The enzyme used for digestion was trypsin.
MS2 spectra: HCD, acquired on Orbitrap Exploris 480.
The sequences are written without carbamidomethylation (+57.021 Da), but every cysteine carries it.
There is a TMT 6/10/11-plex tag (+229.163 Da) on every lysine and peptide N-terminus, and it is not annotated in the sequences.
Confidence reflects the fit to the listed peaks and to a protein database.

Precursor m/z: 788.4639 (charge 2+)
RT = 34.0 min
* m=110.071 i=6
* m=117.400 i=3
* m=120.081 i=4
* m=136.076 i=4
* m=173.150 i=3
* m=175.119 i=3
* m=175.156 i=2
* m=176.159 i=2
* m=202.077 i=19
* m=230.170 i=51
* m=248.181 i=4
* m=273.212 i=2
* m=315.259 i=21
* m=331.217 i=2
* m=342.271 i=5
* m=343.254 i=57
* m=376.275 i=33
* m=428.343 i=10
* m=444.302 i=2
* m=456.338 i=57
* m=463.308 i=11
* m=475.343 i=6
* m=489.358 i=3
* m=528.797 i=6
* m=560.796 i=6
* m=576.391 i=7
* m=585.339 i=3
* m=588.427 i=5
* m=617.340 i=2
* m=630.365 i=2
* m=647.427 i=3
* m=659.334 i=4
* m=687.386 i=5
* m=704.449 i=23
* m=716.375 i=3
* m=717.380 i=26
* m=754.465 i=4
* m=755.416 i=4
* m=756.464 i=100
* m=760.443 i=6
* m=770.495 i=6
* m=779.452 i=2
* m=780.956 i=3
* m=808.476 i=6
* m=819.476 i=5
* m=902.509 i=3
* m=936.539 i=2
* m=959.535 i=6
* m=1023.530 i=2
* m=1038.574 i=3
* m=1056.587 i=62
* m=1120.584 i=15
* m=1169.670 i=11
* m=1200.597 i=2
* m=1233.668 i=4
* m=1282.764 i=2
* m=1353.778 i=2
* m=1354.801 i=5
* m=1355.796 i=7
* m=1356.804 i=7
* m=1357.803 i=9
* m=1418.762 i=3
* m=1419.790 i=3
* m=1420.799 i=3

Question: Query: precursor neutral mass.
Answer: Multiplying (m/z − 1.00728) by 2 gives a neutral mass of 1574.913 Da.

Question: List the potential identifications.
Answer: IIPGM[Oxidation]DGALSK
Confidence: very strong

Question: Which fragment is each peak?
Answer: y1 = 376.275, y2 = 463.308, y3 = 576.391, y4 = 647.427, y5 = 704.449, y6 = 819.476, y8 = 1023.530, y9 = 1120.584, y9++ = 560.796, y10 = 1233.668, y10++ = 617.340, b1 = 343.254, b2 = 456.338, y7-CH4SO = 902.509, y8-CH4SO = 959.535, y9-CH4SO = 1056.587, y9-CH4SO++ = 528.797, y10-CH4SO = 1169.670, y10-CH4SO++ = 585.339, b6-CH4SO = 808.476, b8-CH4SO = 936.539, a1 = 315.259, a2 = 428.343, prec-CH4SO++ = 756.464, prec-H2O++ = 779.452, tag ion = 230.170